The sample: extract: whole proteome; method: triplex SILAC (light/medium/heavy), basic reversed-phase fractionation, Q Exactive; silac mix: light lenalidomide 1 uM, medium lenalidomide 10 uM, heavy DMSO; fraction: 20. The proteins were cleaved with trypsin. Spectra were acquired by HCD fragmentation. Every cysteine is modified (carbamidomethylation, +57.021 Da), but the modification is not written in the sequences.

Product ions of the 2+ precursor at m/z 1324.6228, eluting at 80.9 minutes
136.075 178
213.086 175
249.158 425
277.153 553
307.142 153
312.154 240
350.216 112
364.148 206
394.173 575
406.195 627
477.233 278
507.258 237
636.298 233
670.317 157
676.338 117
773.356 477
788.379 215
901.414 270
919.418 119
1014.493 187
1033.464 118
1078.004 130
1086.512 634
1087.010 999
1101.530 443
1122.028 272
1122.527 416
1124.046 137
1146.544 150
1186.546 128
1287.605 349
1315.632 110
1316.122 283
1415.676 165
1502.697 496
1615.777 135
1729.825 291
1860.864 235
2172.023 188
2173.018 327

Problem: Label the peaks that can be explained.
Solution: y2 +CK = 307.142 | y3 +S = 394.173 | y4 +I = 507.258 | y5 +E = 636.298 | y6 +H = 773.356 | y7 +Q = 901.414 | y8 +L = 1014.493 | y9 +S = 1101.530 | y10 +W = 1287.605 | y11 +Q = 1415.676 | y12 +S = 1502.697 | y13 +L = 1615.777 | y14 +N = 1729.825 | y15 +M = 1860.864 | y18 +PDV = 2172.023 | y18++ = 1086.512 | y19++ +A = 1122.028 | y20++ +E = 1186.546 | b2 +IY = 277.153 | b3 +E = 406.195 | b4 +A = 477.233 | b7 +PDV = 788.379 | b8 +M = 919.418 | b9 +N = 1033.464 | b10 +L = 1146.544 | y18-NH3++ = 1078.004 | a2 = 249.158 | int(PD) = 213.086 | int(PDV) = 312.154 | int(YEA) = 364.148 | int(PDVMNL) = 670.317 | Imm-Y = 136.075 | y18++ 13C = 1087.010 | y19++ 13C = 1122.527 | y18 13C = 2173.018

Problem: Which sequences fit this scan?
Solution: IYEAPDVMNLSQWSLQHEISCK
Probability correct: 0.99

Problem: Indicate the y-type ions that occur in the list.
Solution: y2, y3, y4, y5, y6, y7, y8, y9, y10, y11, y12, y13, y14, y15, y18, y19 and y20.

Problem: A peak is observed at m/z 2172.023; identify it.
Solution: You are looking at y18 at m/z 2172.023, which corresponds to the last 18 residues (PDVMNLSQWSLQHEISCK), charge 1+.